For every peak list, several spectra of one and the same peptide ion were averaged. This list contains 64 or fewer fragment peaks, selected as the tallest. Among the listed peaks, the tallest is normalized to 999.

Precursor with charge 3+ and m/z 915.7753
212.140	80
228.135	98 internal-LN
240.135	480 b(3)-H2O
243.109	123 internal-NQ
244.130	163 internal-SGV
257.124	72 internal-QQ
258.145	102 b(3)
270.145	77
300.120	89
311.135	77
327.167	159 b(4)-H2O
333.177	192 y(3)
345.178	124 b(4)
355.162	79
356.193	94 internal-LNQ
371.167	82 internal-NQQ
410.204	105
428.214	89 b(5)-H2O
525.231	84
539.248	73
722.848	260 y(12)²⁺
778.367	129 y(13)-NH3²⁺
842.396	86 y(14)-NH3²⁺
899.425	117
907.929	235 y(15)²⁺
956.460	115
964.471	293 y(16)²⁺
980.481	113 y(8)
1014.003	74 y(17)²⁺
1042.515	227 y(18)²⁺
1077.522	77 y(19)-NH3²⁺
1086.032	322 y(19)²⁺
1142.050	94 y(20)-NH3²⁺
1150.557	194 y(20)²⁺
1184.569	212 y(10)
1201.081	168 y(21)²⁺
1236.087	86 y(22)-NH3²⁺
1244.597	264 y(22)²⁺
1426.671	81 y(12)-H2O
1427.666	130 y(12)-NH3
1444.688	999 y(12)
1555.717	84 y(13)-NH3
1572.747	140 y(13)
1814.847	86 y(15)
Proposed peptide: GTVSTESGVLNQQPYGFNTRFEGEK, probability 0.99
Modifications: none; Formula: C119H181N33O42; Calculated monoisotopic mass: 2744.3042 Da; Matched intensity: 87%; Protein match: Peroxiredoxin OsmC (osmC, P0C0L2); Protein positions: 20-44; Organism: Escherichia coli

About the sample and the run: Species: Escherichia coli. Which fragmentation method? HCD.